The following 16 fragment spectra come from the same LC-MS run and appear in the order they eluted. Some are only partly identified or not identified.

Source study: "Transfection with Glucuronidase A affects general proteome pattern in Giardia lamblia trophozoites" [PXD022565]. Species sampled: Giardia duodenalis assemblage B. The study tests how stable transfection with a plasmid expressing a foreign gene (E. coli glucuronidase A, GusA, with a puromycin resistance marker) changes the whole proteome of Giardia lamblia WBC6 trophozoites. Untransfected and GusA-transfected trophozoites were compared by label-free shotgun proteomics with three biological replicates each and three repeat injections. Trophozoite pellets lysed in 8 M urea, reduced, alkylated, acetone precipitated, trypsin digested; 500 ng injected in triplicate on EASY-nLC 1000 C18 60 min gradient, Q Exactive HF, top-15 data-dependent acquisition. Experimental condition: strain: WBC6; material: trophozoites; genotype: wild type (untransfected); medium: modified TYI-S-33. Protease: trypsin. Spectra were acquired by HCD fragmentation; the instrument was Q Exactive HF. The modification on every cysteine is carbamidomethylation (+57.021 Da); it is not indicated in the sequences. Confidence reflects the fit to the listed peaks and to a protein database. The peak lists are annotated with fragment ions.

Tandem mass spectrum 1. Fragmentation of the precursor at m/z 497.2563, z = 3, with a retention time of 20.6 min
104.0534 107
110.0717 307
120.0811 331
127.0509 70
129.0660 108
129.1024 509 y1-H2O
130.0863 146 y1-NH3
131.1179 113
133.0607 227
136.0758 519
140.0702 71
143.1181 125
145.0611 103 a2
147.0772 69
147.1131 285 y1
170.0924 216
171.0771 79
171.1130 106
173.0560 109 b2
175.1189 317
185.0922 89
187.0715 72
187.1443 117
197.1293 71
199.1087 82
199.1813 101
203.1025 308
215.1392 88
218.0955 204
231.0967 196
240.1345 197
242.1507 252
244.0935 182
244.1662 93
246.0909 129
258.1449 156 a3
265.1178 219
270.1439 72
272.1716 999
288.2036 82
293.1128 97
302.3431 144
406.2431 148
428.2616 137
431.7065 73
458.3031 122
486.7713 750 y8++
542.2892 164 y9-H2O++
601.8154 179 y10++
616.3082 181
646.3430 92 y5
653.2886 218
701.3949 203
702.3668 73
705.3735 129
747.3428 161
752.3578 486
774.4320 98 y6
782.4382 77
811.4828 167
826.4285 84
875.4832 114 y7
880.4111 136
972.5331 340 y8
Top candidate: DGITEPTKEQIEK as its M+2 isotope
How sure: 90%
Stretches of unproven order: D1-G2, T4-E5, E9-E12

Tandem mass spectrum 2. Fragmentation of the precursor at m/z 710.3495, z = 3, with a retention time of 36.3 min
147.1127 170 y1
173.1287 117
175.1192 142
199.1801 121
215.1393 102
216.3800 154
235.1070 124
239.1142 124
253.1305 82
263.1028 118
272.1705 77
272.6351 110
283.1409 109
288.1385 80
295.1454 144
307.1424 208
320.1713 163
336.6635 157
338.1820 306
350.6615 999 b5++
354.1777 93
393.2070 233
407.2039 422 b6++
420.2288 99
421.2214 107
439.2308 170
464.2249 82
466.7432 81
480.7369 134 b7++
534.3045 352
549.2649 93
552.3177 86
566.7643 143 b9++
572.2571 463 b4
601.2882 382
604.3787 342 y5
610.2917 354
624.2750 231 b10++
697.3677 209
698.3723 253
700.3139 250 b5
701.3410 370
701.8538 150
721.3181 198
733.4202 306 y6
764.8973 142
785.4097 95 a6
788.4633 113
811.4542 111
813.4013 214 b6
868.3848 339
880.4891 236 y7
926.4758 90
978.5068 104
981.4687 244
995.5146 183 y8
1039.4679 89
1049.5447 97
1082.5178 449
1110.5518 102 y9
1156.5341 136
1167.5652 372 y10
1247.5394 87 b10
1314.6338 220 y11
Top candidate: DRYHQLFGDDFESTLRK as its M+2 isotope
How sure: 99%
Stretches of unproven order: D1-H4, S13-R16

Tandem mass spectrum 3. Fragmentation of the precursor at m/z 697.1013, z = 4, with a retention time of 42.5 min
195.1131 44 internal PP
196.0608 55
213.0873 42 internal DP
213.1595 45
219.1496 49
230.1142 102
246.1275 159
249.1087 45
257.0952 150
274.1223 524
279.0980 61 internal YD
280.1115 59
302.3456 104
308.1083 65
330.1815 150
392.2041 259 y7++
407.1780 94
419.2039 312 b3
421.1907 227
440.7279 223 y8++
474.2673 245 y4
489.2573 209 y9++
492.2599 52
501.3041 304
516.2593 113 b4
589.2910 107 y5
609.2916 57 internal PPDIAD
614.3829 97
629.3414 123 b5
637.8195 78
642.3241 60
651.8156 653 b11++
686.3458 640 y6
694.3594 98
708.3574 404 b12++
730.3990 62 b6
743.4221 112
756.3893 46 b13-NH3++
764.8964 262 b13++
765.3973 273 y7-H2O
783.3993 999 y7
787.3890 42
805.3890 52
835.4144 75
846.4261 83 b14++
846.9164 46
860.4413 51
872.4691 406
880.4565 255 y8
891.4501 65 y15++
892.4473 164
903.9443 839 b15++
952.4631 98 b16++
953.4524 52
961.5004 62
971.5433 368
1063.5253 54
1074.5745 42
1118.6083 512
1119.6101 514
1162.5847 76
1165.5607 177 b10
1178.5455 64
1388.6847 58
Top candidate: RFDPITGNTYHIIYDPPPPDIADR as its M+2 isotope
How sure: 99%
Species: Giardia duodenalis | Stretches of unproven order: R1-D3, G7-T9, I21-R24

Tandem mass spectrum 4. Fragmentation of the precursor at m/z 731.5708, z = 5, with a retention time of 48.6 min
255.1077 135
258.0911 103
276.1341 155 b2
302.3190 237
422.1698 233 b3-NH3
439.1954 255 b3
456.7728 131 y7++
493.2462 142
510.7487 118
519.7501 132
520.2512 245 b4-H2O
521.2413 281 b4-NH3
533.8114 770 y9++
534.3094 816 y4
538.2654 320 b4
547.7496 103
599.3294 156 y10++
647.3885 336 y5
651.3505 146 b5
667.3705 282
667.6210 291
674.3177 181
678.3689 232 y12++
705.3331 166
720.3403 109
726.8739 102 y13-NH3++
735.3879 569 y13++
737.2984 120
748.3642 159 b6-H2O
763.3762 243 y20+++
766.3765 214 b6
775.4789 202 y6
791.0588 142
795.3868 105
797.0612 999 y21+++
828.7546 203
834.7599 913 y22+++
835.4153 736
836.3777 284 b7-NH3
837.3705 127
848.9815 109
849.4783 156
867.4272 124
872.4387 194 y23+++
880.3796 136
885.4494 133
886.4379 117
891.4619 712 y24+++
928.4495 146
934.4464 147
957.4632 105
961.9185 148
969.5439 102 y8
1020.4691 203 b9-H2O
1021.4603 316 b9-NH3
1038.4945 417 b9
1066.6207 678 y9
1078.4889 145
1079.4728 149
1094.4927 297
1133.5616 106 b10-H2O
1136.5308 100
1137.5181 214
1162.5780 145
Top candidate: QFYVIDSQGLLTADRDDFVNGTMPGHKLPYVR as its M+1 isotope
How sure: 98%
Stretches of unproven order: Q1-F2, S7-Q8, A13-V19, G21-T22, P29-R32

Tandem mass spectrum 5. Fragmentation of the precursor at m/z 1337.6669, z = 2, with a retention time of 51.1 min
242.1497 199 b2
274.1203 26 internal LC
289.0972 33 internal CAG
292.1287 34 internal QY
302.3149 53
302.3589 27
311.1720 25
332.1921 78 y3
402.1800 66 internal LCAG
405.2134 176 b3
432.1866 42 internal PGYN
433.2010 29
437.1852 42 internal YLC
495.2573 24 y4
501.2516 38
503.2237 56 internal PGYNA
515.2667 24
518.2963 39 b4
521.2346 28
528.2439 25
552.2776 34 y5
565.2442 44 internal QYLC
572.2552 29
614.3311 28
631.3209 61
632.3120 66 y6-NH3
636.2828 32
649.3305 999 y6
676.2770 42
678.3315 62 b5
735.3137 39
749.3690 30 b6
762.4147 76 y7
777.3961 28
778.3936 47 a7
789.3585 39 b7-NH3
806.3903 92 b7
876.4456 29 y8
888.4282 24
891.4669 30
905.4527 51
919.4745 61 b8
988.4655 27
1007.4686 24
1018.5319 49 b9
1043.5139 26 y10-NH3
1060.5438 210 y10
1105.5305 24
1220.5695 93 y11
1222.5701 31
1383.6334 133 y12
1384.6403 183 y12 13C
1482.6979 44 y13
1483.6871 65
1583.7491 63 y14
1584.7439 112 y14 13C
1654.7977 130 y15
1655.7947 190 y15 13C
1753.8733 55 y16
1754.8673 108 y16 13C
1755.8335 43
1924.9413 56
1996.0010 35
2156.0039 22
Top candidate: IQYLCAGLVATVYCPSNIPGYNAK as its M+2 isotope
How sure: 99%
Stretches of unproven order: I1-Q2, P15-S16, N22-K24

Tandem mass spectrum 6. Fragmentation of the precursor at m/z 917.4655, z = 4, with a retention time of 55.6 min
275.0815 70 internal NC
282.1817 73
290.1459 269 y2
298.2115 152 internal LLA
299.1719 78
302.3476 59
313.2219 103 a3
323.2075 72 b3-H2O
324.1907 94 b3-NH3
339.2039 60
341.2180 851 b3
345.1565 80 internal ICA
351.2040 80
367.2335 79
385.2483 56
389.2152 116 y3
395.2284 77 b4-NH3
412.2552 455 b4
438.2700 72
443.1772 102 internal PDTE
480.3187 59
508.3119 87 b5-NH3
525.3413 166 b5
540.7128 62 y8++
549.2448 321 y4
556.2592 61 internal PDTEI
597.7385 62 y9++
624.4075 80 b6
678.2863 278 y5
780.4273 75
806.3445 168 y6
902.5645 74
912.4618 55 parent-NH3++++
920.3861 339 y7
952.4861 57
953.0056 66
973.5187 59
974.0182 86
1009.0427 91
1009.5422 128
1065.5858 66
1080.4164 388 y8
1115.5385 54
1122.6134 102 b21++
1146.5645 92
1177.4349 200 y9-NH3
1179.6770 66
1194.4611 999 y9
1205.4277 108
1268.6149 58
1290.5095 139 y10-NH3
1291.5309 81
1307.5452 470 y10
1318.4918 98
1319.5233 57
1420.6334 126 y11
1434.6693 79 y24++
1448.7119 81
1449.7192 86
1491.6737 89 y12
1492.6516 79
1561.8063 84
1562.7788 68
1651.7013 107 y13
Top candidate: NLLALVTAPHVLSKPDTEICALLNCNQECVDR as its M+3 isotope
How sure: 99%
Stretches of unproven order: N1-L3, T7-A8, P9-I19, D31-R32

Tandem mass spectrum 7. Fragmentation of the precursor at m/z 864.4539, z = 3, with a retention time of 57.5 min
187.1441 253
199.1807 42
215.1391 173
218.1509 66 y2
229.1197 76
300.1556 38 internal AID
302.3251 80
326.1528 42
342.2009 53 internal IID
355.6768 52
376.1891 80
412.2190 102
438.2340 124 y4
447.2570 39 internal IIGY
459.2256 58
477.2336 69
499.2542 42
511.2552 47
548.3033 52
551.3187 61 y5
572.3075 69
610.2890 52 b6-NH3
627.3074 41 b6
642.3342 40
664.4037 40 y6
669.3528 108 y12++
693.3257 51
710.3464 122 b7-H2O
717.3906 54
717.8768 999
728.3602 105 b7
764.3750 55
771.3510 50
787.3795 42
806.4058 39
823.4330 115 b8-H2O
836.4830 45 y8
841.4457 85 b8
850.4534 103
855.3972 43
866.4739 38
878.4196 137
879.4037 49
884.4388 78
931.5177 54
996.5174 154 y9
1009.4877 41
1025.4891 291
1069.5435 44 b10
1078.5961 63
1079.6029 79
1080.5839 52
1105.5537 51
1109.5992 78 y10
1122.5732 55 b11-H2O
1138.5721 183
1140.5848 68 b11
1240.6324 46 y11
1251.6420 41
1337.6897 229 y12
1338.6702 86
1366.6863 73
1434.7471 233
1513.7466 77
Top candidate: QAIDQATIIDAP[Oxidation]PMICTAIIGYAK as its M+1 isotope
How sure: 45%
Other candidates: QAIDQATIIDAPPM[Oxidation]ICTAIIGYAK as its M+1 isotope 45%
The site of the modification is ambiguous.

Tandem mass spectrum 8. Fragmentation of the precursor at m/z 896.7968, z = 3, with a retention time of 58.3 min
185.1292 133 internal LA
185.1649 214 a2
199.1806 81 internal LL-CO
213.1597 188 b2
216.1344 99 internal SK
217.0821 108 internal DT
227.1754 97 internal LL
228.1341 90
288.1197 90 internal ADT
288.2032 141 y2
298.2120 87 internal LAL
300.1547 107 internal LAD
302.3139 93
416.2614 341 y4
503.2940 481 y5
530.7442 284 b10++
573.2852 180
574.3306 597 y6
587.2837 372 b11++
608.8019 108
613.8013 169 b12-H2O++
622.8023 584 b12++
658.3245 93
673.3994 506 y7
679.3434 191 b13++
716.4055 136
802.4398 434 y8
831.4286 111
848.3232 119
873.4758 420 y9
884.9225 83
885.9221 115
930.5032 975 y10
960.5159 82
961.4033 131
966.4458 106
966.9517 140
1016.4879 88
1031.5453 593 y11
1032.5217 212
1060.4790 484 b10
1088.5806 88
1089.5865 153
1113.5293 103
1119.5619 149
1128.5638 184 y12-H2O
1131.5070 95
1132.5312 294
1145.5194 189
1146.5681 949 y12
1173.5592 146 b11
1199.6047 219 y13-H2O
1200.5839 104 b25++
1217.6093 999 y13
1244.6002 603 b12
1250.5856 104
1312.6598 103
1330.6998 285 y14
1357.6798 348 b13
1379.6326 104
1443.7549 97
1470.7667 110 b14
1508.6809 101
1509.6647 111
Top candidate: LVSKDDTGDELALLADTGAEVASGALR as its M+1 isotope
How sure: 99%
Stretches of unproven order: L1-V2, S3-E10, G24-A25, L26-R27

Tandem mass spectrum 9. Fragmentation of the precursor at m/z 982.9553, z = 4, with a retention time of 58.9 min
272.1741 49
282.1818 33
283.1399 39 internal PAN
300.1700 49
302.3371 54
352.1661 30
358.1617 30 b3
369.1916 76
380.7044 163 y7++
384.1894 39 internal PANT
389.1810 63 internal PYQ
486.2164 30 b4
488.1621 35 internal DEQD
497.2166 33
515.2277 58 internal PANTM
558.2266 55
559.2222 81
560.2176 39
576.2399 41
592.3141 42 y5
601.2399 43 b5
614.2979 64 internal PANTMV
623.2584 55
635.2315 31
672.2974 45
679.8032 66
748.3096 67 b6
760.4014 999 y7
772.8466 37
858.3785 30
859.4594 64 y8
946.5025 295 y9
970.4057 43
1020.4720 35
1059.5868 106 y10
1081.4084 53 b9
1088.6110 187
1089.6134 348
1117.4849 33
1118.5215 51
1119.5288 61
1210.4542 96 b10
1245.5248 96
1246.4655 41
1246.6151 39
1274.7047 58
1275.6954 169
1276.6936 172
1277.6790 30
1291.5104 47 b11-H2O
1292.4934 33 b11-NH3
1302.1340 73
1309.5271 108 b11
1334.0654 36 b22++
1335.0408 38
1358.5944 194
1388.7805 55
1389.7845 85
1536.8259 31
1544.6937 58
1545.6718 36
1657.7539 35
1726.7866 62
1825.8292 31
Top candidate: IDEQDFSMDEVPYQAEEDHFQIW[Oxidation]LSVPANTMVK as its M+1 isotope
How sure: 85%
Species: Giardia duodenalis | Stretches of unproven order: I1-E3, S7-D9, P12-I22, P27-A28, N29-K33

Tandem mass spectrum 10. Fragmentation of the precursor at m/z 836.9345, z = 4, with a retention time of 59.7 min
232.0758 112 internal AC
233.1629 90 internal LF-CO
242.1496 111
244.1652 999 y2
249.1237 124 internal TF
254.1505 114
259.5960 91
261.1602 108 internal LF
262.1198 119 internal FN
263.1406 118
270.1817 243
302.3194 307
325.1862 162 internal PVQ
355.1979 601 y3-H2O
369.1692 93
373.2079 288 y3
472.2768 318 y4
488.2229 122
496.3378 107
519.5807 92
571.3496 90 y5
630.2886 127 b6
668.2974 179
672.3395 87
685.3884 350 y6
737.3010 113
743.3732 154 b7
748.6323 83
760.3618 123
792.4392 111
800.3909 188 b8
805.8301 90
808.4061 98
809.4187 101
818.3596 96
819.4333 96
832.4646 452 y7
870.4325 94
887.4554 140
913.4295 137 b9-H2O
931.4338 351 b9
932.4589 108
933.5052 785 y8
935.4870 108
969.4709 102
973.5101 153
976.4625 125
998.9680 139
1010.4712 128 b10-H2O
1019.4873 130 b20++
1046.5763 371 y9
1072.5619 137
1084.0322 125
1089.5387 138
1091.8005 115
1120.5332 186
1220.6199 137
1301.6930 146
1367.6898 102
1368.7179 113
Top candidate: VLACEGLGMPVQGLSHETGTLFITFNVVEPK as its M+1 isotope
How sure: 90%
Stretches of unproven order: V1-G6, P10-T20, L21-F22, P30-K31

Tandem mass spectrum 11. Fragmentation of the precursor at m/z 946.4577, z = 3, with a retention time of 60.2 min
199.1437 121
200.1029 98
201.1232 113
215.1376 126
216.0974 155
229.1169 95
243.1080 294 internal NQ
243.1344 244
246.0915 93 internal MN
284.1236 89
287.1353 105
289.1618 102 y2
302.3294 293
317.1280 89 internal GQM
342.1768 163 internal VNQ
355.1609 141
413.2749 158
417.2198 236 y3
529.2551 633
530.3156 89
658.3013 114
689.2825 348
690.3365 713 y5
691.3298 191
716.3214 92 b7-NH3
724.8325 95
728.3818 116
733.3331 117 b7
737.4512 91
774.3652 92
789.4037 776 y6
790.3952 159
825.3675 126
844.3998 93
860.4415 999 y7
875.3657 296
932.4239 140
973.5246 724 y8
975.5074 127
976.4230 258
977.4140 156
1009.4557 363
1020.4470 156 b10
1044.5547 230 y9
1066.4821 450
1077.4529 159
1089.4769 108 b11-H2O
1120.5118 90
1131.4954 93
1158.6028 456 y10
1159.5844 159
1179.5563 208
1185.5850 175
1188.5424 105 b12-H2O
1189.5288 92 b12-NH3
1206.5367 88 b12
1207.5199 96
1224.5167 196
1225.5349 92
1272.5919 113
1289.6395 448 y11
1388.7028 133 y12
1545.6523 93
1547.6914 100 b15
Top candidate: VLGGQMM[Oxidation]SEASVNQVMNALAVCIQNR as its M+1 isotope
How sure: 55%
Other candidates: VLGGQM[Oxidation]MSEASVNQVMNALAVCIQNR as its M+1 isotope 45%
The site of the modification is ambiguous.

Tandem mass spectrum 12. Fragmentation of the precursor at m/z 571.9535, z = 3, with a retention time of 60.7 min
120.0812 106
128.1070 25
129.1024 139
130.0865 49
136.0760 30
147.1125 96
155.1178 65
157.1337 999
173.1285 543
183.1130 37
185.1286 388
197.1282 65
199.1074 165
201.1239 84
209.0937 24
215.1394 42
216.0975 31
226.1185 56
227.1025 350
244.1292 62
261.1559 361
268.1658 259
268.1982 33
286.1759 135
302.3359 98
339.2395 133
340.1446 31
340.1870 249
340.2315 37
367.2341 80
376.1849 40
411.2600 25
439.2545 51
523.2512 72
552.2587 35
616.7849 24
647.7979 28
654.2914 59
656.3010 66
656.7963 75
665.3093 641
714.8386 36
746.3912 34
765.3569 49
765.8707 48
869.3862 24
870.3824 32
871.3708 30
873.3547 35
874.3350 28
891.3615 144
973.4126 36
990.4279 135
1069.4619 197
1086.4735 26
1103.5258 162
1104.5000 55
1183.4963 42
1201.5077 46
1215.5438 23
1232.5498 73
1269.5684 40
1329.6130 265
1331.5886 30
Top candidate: no peptide assigned

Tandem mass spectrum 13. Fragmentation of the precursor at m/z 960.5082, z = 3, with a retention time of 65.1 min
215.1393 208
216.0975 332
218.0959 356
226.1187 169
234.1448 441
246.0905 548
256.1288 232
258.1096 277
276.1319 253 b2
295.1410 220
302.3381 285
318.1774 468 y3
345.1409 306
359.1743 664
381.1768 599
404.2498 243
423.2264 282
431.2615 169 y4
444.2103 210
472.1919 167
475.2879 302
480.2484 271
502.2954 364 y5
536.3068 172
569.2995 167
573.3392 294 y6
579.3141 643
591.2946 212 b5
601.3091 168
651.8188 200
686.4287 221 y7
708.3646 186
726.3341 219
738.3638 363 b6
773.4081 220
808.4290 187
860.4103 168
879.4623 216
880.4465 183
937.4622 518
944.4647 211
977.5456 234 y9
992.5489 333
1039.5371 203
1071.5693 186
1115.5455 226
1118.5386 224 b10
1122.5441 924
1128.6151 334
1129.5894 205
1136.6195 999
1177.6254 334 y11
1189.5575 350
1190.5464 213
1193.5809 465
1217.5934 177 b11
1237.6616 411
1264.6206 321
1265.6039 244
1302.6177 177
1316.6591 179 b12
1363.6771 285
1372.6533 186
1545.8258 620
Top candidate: FQLAMFPPADVVP[Oxidation]GTLAEYQLAAINGK as its M+2 isotope
How sure: 60%
Other candidates: FQLAM[Oxidation]FPPADVVPGTLAEYQLAAINGK as its M+2 isotope 10%; FQLAMFP[Oxidation]PADVVPGTLAEYQLAAINGK as its M+2 isotope 10%; FQLAMFPP[Oxidation]ADVVPGTLAEYQLAAINGK as its M+2 isotope 10%
The site of the modification is ambiguous.

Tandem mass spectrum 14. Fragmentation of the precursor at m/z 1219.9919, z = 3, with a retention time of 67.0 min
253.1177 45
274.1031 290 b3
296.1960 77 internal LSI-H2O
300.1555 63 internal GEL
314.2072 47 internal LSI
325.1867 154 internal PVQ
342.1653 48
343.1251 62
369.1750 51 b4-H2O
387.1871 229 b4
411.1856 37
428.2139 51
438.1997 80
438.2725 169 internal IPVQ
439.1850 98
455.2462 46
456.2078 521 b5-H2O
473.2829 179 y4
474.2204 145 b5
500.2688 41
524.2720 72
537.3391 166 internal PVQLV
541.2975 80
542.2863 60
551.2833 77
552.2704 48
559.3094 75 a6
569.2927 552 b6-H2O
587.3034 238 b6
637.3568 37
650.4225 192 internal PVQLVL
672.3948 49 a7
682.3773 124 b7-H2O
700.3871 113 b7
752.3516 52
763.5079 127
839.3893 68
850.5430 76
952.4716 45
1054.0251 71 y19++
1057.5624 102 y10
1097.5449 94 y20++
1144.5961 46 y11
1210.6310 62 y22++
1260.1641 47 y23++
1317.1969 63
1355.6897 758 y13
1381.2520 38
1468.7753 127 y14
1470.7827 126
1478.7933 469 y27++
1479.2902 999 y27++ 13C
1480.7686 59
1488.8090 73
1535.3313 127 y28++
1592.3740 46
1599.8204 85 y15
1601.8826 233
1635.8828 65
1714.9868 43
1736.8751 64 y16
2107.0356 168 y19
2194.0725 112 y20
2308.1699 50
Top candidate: SGELSIIPVQLVLLSPCLHMIPNSPSALTDINAR as its M+2 isotope
How sure: 90%
Stretches of unproven order: S1-E3, P8-L11, P16-L18, P22-N23, P25-D30, I31-R34

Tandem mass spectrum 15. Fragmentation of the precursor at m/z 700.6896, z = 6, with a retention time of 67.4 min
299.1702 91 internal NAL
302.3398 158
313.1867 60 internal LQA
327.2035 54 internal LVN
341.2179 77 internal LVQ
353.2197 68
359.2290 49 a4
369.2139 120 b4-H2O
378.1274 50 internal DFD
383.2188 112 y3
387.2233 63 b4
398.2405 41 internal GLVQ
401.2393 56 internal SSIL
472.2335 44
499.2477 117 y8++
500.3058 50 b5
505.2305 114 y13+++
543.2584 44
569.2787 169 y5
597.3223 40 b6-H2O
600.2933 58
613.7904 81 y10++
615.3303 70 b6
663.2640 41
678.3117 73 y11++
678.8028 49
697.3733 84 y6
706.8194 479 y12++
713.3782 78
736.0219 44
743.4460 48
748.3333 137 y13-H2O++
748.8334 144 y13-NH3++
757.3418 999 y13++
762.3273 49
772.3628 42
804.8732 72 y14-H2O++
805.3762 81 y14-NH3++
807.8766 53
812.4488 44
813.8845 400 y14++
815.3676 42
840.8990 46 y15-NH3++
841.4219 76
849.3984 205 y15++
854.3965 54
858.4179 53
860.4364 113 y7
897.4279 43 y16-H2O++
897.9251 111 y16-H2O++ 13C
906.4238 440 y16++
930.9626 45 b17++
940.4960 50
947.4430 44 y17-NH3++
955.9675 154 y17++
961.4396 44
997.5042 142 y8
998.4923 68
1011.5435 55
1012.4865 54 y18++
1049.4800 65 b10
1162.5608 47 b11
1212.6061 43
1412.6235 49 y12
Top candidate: VSSILDFDDGLVQKVDELQALVNALTGENDHYKGEHAR as its M+3 isotope
How sure: 98%
Stretches of unproven order: V1-I4, F7-G10, V12-E17, L18-A20, N29-D30, G34-E35, H36-R38

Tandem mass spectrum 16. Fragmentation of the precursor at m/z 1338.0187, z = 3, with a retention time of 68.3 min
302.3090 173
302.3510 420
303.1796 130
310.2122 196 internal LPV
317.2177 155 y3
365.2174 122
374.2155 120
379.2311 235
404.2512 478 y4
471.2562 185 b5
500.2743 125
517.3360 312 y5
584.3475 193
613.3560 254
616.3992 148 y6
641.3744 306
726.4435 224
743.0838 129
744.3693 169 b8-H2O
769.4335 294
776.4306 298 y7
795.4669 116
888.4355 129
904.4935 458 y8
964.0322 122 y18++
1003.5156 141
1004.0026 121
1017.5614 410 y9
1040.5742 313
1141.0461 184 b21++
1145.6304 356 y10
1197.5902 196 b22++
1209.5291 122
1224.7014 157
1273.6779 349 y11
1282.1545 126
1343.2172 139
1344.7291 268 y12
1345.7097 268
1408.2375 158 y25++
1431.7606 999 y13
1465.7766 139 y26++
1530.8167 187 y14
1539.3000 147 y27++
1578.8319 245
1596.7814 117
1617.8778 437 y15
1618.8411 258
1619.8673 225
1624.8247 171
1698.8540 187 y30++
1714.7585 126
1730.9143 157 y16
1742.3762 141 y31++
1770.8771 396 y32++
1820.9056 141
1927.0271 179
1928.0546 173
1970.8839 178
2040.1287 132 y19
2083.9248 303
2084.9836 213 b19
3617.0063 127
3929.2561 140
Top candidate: GIAQTGSFGDFDEFN[Deamidated]RIDLPVLSVSAQQIQCVLSAVK as its M+1 isotope
How sure: 85%
Species: Giardia duodenalis | Stretches of unproven order: G1-T5, F8-D10, E13-D18, P20-V21, A35-K37